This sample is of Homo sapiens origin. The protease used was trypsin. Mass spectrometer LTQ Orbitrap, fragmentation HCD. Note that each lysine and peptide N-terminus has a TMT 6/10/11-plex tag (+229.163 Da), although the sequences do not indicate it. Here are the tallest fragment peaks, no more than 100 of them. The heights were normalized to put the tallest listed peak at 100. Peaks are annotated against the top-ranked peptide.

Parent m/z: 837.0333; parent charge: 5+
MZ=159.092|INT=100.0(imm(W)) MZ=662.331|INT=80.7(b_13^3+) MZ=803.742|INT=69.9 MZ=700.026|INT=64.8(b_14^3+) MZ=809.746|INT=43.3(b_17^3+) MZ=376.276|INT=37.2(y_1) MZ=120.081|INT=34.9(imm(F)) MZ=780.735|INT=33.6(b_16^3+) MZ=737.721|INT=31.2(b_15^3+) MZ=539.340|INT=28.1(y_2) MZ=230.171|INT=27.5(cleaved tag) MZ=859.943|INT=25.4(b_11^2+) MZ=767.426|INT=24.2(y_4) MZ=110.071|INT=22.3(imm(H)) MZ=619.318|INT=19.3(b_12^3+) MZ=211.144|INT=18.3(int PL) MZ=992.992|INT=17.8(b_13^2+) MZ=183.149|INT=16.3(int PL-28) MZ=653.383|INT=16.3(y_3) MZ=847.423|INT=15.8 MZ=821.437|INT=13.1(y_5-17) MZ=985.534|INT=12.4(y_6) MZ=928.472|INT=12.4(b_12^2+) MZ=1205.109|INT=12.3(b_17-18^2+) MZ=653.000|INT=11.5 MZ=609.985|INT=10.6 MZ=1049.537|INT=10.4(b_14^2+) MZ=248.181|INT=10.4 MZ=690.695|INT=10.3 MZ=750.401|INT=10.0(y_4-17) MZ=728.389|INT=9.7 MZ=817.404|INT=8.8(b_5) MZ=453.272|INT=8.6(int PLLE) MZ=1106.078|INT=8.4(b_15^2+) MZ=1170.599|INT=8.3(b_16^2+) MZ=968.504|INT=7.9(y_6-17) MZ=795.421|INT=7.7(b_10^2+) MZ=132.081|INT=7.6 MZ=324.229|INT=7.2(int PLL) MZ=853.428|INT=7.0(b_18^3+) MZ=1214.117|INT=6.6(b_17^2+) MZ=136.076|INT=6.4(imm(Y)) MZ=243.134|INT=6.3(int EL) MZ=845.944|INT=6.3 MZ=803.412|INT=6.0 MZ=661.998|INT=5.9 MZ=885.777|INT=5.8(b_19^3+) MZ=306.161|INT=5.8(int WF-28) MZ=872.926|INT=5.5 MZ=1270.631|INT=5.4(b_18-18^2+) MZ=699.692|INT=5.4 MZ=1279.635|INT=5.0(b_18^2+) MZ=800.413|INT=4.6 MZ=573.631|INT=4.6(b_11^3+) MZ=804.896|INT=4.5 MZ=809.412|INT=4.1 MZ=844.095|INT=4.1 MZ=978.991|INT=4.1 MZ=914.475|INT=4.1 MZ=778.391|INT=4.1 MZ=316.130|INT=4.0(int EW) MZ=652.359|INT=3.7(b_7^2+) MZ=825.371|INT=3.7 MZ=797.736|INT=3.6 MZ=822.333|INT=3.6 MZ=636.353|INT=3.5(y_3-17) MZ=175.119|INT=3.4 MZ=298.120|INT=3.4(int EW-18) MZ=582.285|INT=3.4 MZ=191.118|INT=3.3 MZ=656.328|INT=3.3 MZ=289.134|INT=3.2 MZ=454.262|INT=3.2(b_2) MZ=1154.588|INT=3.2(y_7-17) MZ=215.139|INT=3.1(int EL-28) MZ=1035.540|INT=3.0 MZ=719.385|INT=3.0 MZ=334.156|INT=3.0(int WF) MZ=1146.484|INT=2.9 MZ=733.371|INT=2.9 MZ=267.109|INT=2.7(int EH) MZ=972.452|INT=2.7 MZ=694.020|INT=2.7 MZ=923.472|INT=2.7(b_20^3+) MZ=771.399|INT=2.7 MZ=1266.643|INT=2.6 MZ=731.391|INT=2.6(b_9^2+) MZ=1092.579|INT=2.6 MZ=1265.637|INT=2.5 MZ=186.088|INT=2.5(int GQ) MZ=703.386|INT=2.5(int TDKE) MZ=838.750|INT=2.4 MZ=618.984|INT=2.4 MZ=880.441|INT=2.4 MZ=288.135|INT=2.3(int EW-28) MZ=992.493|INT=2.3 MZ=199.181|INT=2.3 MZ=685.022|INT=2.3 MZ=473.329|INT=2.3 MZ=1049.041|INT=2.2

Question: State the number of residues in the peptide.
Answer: It has 29 residues.

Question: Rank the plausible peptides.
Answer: SHFTDKETGQEHELIESMPLLEWFANNYK 99%

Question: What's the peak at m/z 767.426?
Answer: m/z 767.426 is labelled y_4, which refers to the last 4 residues (NNYK), charge 1+.

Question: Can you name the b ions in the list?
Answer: b2, b5, b7, b9, b10, b11, b12, b13, b14, b15, b16, b17, b18, b19 and b20.

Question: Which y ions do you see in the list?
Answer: y1, y2, y3, y4 and y6.